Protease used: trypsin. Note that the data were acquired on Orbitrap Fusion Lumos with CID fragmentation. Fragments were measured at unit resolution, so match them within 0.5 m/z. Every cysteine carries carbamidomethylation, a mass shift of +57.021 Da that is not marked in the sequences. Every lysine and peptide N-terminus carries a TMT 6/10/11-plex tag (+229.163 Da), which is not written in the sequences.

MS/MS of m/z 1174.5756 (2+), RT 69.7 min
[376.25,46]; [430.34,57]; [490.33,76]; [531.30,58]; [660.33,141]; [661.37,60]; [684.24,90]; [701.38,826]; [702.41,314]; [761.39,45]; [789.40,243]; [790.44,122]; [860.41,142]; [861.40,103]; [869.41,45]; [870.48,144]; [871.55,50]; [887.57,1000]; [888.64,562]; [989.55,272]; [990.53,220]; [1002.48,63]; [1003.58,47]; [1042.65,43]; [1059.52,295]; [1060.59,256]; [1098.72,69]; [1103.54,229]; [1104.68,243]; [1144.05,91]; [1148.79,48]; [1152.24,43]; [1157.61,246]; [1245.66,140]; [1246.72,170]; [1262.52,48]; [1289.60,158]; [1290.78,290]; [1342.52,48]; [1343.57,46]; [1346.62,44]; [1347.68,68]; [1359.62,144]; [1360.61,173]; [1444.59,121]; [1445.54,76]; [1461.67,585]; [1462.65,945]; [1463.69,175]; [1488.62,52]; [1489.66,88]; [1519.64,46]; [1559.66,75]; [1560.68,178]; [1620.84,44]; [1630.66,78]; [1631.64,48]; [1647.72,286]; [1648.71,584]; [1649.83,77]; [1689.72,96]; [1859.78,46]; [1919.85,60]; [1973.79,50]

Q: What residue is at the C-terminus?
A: Lysine (K).

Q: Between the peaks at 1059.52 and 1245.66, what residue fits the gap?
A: Here the gap is 186.14, a match for tryptophan (W) with its residue mass of 186.08.

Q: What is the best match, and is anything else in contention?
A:
1. SLTEEAENWGDGEPNNK | almost certain, 99%

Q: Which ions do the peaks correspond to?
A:
887.57: y6
701.38: y4
1461.67: b11
888.64: y6 M+1
702.41: y4 M+1
1059.52: y8
1647.72: b13
989.55: b7
789.40: b5
1103.54: b8
1289.60: b9
870.48: y6-NH3
1359.62: y10
860.41: b6
660.33: b4
1245.66: y9
790.44: b5 M+1
1444.59: b11-NH3
1630.66: b13-NH3
490.33: y2
1445.54: b11-NH3 M+1
1559.66: y12
1002.48: y7
661.37: b4 M+1
531.30: b3
430.34: b2
1488.62: y11
871.55: y6-NH3 M+1
1631.64: b13-NH3 M+1
1342.52: y10-NH3
1003.58: y7 M+1
1343.57: y10-NH3 M+1
376.25: y1
869.41: y6-H2O
761.39: a5
1346.62: b10

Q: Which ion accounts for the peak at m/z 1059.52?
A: The annotation at m/z 1059.52 is y8, which stands for the last 8 residues (GDGEPNNK), charge 1+.

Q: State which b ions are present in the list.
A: b2, b3, b4, b5, b6, b7, b8, b9, b10, b11 and b13.